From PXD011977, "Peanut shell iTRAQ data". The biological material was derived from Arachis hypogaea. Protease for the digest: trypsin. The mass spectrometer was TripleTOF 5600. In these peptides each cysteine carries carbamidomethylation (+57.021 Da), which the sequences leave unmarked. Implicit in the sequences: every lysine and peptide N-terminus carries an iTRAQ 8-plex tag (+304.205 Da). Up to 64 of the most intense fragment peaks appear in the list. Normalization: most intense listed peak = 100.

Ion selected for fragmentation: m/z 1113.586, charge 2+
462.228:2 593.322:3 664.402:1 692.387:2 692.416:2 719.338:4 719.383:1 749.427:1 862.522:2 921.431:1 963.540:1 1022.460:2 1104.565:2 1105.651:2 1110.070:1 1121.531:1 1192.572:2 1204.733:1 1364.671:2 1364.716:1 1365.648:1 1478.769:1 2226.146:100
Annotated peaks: 462.23 y4 | 719.34 y6 | 593.32 b4 | 692.39 b5 | 963.54 b8 | 1104.57 precursor-H2O^2+
Potential peptides:
1. GSSGVGLTAAVTSDQETGER (confidence 0.90)
Elemental formula: C83[13C]7H152N27[15N]O37
Calculated mass: 2225.1078 Da
Matched intensity: 10%
Bonds covered: 5 of 19
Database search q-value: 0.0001
Neutral mass: 2225.157 Da
Residues the ladder does not order: G1-G4, G6-T8, A9-D14, Q15-E16, T17-R20